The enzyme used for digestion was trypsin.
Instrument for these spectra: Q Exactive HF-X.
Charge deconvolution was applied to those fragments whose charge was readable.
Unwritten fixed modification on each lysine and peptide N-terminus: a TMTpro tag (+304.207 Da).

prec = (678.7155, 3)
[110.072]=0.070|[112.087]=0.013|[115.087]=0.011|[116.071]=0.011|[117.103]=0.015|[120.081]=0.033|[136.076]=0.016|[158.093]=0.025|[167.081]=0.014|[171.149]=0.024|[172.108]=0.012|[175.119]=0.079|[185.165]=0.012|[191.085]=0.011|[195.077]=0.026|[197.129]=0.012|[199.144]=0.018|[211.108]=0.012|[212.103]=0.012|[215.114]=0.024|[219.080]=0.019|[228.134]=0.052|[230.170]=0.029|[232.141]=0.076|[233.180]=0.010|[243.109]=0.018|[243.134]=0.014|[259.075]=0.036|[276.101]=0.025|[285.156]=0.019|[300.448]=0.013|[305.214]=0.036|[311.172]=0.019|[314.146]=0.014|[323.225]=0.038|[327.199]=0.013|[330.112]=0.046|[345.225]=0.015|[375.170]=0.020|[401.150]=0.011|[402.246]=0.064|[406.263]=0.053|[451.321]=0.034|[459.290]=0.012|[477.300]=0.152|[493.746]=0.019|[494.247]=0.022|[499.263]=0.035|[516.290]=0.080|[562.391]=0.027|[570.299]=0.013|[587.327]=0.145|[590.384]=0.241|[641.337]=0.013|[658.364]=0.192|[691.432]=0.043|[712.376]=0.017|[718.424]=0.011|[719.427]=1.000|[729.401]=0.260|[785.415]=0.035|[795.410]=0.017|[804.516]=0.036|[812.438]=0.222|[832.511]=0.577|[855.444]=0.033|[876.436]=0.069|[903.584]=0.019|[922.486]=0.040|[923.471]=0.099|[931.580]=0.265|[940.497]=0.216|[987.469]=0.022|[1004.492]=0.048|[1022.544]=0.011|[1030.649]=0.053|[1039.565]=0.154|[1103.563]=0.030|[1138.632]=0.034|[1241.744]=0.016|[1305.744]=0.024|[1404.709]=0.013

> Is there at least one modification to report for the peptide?
Yes. Modification list: oxidation on M9.

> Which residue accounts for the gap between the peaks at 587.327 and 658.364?
The peaks are 71.037 apart, matching alanine (A) with residue mass 71.037.

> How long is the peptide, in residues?
Number of residues: 17.

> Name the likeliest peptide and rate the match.
TAIEIVVQM[Oxidation]AAANGIGR, 99%

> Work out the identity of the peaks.
112.087 = Imm-R-NH3, 158.093 = y1-NH3, 171.149 = VV-CO internal, 175.119 = y1, 191.085 = M[Oxidation]A-CO internal, 199.144 = VV internal, 215.114 = y2-NH3, 219.080 = M[Oxidation]A internal, 228.134 = VQ internal, 232.141 = y2, 243.109 = ANG internal, 243.134 = IE internal, 276.101 = QM[Oxidation] internal, 285.156 = NGI internal, 305.214 = intact tag, 314.146 = AANG internal, 345.225 = y3, 375.170 = VQM[Oxidation] internal, 402.246 = y4, 406.263 = b1, 459.290 = b2-H2O, 477.300 = b2, 499.263 = y5-NH3, 516.290 = y5, 562.391 = a3, 570.299 = y6-NH3, 587.327 = y6, 590.384 = b3, 641.337 = y7-NH3, 658.364 = y7, 691.432 = a4, 712.376 = y8-NH3, 719.427 = b4, 729.401 = y8, 804.516 = a5, 812.438 = y9-CH4SO, 832.511 = b5, 876.436 = y9, 903.584 = a6, 931.580 = b6, 940.497 = y10-CH4SO, 987.469 = y10-NH3, 1004.492 = y10, 1030.649 = b7, 1039.565 = y11-CH4SO, 1103.563 = y11, 1138.632 = y12-CH4SO, 1241.744 = b9-CH4SO, 1305.744 = b9

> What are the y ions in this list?
y1, y2, y3, y4, y5, y6, y7, y8, y9, y10 and y11.

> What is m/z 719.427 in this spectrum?
What appears at m/z 719.427 is b4, namely the first 4 residues (TAIE), charge 1+.